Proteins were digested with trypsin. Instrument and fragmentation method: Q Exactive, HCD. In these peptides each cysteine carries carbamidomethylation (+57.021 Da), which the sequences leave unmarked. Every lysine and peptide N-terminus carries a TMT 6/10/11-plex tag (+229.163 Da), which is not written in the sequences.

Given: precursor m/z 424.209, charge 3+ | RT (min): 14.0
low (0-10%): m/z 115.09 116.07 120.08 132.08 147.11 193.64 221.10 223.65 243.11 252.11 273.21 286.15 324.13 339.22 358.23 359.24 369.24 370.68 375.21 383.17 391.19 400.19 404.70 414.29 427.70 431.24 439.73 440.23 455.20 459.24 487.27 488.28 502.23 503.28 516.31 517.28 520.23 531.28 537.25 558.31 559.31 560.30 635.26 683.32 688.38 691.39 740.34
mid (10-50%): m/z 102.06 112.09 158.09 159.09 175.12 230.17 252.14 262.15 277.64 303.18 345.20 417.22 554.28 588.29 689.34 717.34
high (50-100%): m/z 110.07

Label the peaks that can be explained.
mz,ion
175.12,y1 +R
303.18,y2 +Q
417.22,y3 +N
554.28,y4 +H
277.64,y4^2+
683.32,y5 +E
740.34,y6 +G
370.68,y6^2+
345.20,b1 +D
531.28,b2 +W
588.29,b3 +G
717.34,b4 +E
427.70,b5^2+ +H
158.09,y1-NH3
286.15,y2-NH3
400.19,y3-NH3
537.25,y4-NH3
455.20,y7-NH3^2+
503.28,a2
560.30,a3
243.11,internal NQ
252.11,internal HN
324.13,internal GEH
102.06,imm(E)
110.07,imm(H)
112.09,imm(R-NH3)
159.09,imm(W)
230.17,cleaved tag

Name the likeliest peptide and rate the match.
DWGEHNQR
How sure: firm, 99%

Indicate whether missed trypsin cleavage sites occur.
There are none.

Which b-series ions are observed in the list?
b1, b2, b3, b4 and b5.